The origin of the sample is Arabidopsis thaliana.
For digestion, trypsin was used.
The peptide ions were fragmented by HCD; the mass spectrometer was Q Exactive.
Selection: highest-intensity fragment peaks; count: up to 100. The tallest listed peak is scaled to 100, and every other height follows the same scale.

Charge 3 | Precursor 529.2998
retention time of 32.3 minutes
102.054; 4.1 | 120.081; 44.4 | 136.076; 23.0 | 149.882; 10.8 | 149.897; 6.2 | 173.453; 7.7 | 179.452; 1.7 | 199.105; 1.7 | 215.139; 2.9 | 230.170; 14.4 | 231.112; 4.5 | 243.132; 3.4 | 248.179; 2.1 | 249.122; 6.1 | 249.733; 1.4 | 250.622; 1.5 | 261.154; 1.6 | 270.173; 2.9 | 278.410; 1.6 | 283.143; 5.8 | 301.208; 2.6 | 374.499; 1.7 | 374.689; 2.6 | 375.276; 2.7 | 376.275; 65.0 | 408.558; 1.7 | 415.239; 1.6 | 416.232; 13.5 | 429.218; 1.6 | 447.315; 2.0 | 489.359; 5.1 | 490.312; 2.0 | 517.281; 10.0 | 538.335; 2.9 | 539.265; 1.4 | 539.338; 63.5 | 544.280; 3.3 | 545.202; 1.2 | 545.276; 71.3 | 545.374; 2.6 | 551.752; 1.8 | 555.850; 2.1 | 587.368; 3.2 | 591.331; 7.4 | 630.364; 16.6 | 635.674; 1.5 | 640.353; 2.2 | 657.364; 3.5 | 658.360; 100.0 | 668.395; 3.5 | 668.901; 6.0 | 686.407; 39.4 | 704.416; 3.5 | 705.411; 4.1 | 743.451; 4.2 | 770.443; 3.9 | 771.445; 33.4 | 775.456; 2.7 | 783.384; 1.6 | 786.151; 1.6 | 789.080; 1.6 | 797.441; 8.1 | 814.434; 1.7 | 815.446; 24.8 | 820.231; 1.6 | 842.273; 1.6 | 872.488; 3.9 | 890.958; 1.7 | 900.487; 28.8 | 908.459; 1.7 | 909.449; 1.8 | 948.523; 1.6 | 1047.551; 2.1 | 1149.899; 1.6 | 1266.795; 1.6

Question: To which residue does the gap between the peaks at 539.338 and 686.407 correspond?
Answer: The match is phenylalanine (F): gap 147.069, residue mass 147.068.

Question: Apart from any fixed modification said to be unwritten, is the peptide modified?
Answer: Yes. Modification entry: a TMT 6/10/11-plex tag on the N-terminus and a TMT 6/10/11-plex tag on K9.

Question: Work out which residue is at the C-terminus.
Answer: K = lysine.

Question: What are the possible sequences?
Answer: (tmt)-ADELIEFYK(tmt)
ID confidence: 99%

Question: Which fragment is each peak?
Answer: immonium E 102.054, immonium F 120.081, immonium Y 136.076, int(EL-CO) 215.139, intact tag 230.170, int(EL) 243.132, y(2)++ 270.173, b(1)+ 301.208, y(1)+ 376.275, b(2)+ 416.232, a(3)+ 517.281, y(2)+ 539.338, b(3)+ 545.276, a(4)+ 630.364, b(4)-H2O+ 640.353, b(4)+ 658.360, y(3)-H2O+ 668.395, y(3)+ 686.407, a(5)+ 743.451, b(5)+ 771.445, y(4)-H2O+ 797.441, y(4)+ 815.446, a(6)+ 872.488, b(6)+ 900.487, b(7)+ 1047.551

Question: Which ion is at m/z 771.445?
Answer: The ion observed at m/z 771.445 is b(5)+. It represents the first 5 residues (ADELI), charge 1+.

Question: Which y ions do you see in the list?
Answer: y1, y2, y3 and y4.

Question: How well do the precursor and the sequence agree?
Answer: Error in ppm: -1.8 (calculated m/z 529.3008).